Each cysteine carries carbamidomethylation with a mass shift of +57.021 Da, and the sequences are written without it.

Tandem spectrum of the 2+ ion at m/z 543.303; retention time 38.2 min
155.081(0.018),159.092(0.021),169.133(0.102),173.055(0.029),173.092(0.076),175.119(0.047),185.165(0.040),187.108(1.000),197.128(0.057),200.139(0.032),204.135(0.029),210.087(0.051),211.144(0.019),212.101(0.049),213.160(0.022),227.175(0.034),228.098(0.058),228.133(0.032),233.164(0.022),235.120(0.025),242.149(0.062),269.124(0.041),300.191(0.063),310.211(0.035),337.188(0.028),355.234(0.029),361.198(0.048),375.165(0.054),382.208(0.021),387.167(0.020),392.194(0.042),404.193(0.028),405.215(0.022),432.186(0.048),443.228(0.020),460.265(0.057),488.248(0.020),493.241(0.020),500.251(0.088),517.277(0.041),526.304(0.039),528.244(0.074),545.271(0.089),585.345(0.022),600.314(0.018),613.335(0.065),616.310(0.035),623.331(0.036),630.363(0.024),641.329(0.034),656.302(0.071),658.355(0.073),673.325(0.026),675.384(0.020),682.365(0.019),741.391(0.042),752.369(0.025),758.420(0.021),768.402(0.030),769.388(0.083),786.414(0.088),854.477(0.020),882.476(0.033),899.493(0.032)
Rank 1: LGPNYLQLPA [firm]
Modifications: none
Explained intensity: 59%
Bonds covered: 5 of 9
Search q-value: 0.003
Neutral mass: 1084.591 Da
Fragment matches: 155.081: int. GP, 187.108: y2, 211.144: int. LP, 212.101: int. PN, 242.149: int. LQ, 269.124: int. GPN, 300.191: y3, 355.234: int. LQL, 375.165: int. PNY, 382.208: b4, 405.215: int. YLQ, 432.186: int. GPNY, 488.248: int. PNYL, 517.277: a5, 528.244: b5-NH3, 545.271: b5, 616.310: int. PNYLQ, 630.363: a6, 641.329: b6-NH3, 658.355: b6, 758.420: a7, 768.402: b7-H2O, 769.388: b7-NH3, 786.414: b7, 882.476: b8-NH3, 899.493: b8

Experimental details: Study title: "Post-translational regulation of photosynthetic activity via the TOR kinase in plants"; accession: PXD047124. Sample organism: Nicotiana benthamiana. Sample conditions: material: leaf; treatment: AZD-8055 (TOR inhibitor); dose: 10 µM. The digestion used trypsin. Spectra were recorded on Q Exactive using HCD fragmentation.